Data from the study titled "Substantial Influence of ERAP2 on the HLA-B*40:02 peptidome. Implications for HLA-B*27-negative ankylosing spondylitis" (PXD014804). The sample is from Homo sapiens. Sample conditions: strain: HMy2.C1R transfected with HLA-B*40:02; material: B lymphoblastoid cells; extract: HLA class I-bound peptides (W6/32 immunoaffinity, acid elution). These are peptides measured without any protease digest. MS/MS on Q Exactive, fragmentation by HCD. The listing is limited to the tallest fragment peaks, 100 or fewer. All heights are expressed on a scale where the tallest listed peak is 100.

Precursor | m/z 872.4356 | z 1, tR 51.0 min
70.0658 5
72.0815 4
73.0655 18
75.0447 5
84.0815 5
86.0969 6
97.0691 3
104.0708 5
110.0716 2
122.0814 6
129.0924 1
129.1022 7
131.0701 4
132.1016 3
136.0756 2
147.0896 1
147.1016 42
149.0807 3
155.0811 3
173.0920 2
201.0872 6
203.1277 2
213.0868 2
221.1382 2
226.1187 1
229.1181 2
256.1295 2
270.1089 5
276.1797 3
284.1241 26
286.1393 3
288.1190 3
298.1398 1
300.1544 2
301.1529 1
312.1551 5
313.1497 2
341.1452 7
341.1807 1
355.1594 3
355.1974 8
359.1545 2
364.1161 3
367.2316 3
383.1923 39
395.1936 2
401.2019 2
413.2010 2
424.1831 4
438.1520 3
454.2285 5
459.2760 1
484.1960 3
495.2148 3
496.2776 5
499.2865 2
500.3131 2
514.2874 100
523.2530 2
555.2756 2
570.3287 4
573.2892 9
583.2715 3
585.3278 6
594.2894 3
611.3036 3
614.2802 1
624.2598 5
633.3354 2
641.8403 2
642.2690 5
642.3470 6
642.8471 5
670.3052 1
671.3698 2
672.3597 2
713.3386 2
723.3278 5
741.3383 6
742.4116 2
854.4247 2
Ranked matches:
* AESAPGEVI [99%]
Calculated mass: 871.4287 Da
Intensity explained: 54%
Protein match: Neurabin-2 (PPP1R9B, Q96SB3)
Species: Homo sapiens
Precursor neutral mass: 871.428 Da
Order not shown by the fragments: A1-E2, P5-E7
Interpreted peaks:
ion	m/z
y5	514.2874
int PGEV	383.1923
int PGE	284.1241
b4-H2O	341.1452
b8	741.3383
b2	201.0872
immonium L/I	86.0969
y6	585.3278
immonium P	70.0658
y5-H2O	496.2776
b8-H2O	723.3278
b7	642.2690
b7-H2O	624.2598
immonium V	72.0815
int APGE	355.1594
b6-H2O	495.2148
y1	132.1016
b3	288.1190
int GEV	286.1393
parent-H2O	854.4247
b4	359.1545
y7	672.3597
int SAP	256.1295
a2	173.0920
int SAPG	313.1497
a7	614.2802
int APG	226.1187